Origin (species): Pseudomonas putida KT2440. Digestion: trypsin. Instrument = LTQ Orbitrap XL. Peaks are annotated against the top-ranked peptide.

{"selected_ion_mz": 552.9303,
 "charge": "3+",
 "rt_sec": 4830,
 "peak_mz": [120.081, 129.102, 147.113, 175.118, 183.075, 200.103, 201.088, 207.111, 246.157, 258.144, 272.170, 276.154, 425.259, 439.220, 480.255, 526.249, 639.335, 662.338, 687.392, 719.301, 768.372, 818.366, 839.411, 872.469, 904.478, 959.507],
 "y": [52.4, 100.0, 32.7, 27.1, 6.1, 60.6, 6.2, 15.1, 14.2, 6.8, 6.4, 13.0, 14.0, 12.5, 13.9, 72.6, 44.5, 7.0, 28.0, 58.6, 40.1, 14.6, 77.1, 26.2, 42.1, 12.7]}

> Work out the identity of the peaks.
129.102 y1-H2O
147.113 y1
183.075 internal AE-H2O
201.088 internal AE
258.144 y2-H2O
276.154 y2
439.220 y3
526.249 y4
639.335 y5
719.301 b6
768.372 y6
818.366 b7
839.411 y7

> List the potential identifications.
AKTEC[+57.0215]EVAEISYEK - secure